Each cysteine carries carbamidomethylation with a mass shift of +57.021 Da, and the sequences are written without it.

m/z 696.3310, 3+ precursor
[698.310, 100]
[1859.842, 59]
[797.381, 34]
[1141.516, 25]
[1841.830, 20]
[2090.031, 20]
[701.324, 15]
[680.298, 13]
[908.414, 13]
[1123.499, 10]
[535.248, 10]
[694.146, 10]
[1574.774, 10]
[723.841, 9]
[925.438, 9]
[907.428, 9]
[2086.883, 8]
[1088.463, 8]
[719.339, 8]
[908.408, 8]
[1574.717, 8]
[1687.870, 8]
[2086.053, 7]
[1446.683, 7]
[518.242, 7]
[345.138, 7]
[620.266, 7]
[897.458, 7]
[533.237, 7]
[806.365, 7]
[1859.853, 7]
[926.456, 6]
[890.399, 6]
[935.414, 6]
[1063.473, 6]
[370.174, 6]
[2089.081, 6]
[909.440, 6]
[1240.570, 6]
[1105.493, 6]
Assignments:
| m/z | ion |
|---|---|
| 698.310 | y6 |
| 1859.842 | y17 |
| 797.381 | y7 |
| 1141.516 | y10 |
| 1841.830 | y17-H2O |
| 680.298 | y6-H2O |
| 908.414 | y8-NH3 |
| 1123.499 | y10-H2O |
| 535.248 | y5 |
| 925.438 | y8 |
| 907.428 | y8-H2O |
| 345.138 | int(SEQ) |
| 620.266 | int(PASNYS) |
| 533.237 | int(PASNY) |
| 370.174 | int(NPAS) |
| 1240.570 | y11 |
Assignment: LNPASNYSVSEQVYSTGDR (prob. 90%)
Modifications: none | Chemical formula: C88H135N25O34 | Error: +5.2 ppm | Matched intensity: 63% | Bond coverage: 7 of 18 | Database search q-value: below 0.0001

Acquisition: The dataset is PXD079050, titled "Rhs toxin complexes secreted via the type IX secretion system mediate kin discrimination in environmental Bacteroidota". Organism(s): Chryseobacterium nematophagum. Conditions of this sample: material: culture supernatant (secreted proteins); genotype: wild type; time: overnight culture; extract: TCA precipitation. Digestion protease: trypsin. MS used: timsTOF HT.